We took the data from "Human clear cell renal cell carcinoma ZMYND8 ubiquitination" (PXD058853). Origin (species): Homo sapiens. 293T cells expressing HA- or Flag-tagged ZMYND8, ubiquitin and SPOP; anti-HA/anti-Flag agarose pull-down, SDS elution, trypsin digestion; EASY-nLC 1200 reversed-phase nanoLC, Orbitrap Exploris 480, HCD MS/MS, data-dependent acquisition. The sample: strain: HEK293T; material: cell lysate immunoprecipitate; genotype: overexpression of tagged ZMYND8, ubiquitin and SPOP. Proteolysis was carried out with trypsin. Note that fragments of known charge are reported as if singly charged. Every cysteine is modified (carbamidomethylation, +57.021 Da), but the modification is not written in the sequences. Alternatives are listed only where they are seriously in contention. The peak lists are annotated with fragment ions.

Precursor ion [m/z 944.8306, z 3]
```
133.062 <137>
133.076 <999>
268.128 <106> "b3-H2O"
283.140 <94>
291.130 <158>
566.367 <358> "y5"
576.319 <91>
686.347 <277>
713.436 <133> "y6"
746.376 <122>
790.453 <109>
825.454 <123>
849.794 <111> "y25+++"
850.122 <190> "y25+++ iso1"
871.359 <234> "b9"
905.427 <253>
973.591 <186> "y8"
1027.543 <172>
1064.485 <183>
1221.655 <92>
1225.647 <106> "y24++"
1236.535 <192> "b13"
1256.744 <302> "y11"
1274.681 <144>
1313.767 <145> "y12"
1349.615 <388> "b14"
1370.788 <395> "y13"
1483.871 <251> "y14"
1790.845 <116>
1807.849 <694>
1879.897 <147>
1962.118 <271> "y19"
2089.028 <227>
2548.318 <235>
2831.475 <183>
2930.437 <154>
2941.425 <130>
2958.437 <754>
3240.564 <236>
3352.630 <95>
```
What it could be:
  PSTPPGSSCPPGNILGGPSVFIFPPKPK (90%)
Modified residues: only the fixed ones; Calculated mass: 2831.4680 Da; Precursor mass error: +0.7 ppm; Bonds covered: 11 of 27; Residues the ladder does not order: P1-T3, P5-C9, P10-N13, P18-V20, F21-I22, P24-K28